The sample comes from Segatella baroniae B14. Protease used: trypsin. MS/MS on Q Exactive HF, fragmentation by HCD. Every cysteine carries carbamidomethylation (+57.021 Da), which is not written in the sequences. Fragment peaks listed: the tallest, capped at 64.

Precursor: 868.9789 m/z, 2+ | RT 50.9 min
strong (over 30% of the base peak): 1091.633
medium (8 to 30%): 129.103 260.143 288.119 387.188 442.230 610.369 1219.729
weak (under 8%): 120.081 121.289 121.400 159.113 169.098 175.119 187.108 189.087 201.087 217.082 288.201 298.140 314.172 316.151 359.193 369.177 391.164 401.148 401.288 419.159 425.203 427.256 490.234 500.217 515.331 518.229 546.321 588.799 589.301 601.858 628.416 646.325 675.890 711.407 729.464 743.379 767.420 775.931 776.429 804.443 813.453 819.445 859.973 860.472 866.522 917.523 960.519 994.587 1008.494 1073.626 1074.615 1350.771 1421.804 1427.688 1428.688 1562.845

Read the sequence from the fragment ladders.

For the precursor at m/z 868.9789 in charge state 2+, the neutral mass is 1735.943 Da.

y-ion ladder, read starting at the C-terminus, from H2O plus a proton (19.018):
y1 175.119: +156.101 = R
y2 288.201: +113.082 = L/I
y3 401.288: +113.087 = L/I
y4 515.331: +114.043 = N
y5 628.416: +113.085 = L/I
y6 729.464: +101.048 = T
y7 866.522: +137.058 = H
y8 994.587: +128.065 = Q
y9 1091.633: +97.046 = P
y10 1219.729: +128.096 = K
y11 1350.771: +131.042 = M
y12 1421.804: +71.033 = A
End of the y ladder to MH+: 315.15 = a stretch of undetermined residues

Take a proton (1.007) as the start and read the b series from the N-terminus:
b2 187.108: +186.101 = tentatively S + V, order unknown
b3 316.151: +129.043 = E
b4 387.188: +71.037 = A
b5 518.229: +131.041 = M
b6 646.325: +128.096 = K
b7 743.379: +97.054 = P
b9 1008.494: +265.115 = tentatively H + Q, order unknown
b(n) 1562.845: +554.351 = a stretch of undetermined residues
The last b ion falls 156.09 short of MH+ minus water, which corresponds to R

Result: {186.101}EAMKPQHTLNLLR, incomplete where a mass is shown. L stands for leucine or isoleucine, which have the same mass.

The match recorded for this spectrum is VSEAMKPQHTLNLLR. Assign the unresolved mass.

Gap 186.101 -> VS (186.100)
Peptide mass: 1735.940 Da (calculated).

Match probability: 0.99
Ion assignments: 175.119 [y1+ +R], 288.201 [y2+ +L], 401.288 [y3+ +L], 515.331 [y4+ +N], 628.416 [y5+ +L], 729.464 [y6+ +T], 866.522 [y7+ +H], 994.587 [y8+ +Q], 1091.633 [y9+ +P], 546.321 [y9++], 1219.729 [y10+ +K], 610.369 [y10++], 1350.771 [y11+ +M], 675.890 [y11++], 1421.804 [y12+ +A], 711.407 [y12++], 775.931 [y13++ +E], 819.445 [y14++ +S], 187.108 [b2+ +VS], 316.151 [b3+ +E], 387.188 [b4+ +A], 518.229 [b5+ +M], 646.325 [b6+ +K], 743.379 [b7+ +P], 1008.494 [b9+ +QH], 1562.845 [b14+], 1073.626 [y9-H2O+], 1074.615 [y9-NH3+], 601.858 [y10-NH3++], 767.420 [y13-NH3++], 169.098 [b2-H2O+], 298.140 [b3-H2O+], 369.177 [b4-H2O+], 500.217 [b5-H2O+], 159.113 [a2+], 359.193 [a4+], 490.234 [a5+], 859.973 [p-H2O++], 860.472 [p-NH3++], 189.087 [int. SE-CO], 201.087 [int. EA], 217.082 [int. SE], 260.143 [int. MK], 288.119 [int. SEA], 419.159 [int. SEAM], 776.429 [y13++ iso1]